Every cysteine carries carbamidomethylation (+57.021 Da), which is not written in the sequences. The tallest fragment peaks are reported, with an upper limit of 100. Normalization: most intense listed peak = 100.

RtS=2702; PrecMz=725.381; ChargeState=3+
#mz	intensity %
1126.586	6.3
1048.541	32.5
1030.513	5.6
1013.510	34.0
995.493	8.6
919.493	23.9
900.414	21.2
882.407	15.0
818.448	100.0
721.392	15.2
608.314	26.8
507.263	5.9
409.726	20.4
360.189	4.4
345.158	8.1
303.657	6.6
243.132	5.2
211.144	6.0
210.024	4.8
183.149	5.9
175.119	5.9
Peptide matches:
- (carb)-GLMAKPDGSIIETPITANFR: 80%
Matched peaks: 175.12 = y1, 507.26 = y4, 608.31 = y5, 721.39 = y6, 818.45 = y7, 409.73 = y7++, 919.49 = y8, 1048.54 = y9, 345.16 = b3, 900.41 = b9, 1013.51 = b10, 1126.59 = b11, 1030.51 = y9-H2O, 882.41 = b9-H2O, 995.49 = b10-H2O, 183.15 = internal PI-CO, 211.14 = internal PI, 243.13 = internal IE

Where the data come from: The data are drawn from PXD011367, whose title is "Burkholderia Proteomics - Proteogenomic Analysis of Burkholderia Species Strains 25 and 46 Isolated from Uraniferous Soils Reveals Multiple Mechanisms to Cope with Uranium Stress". The sample under study is from Burkholderia sp. H5.7(2011). Sample details: strain: SRS-46; genome: SAMN08567954; material: cells; treatment: uranyl nitrate; dose: 1000 µM uranium; time: 1 day; medium: 4 M medium with 0.04% yeast extract. Proteins were subjected to digestion with trypsin. Data were collected on Q Exactive.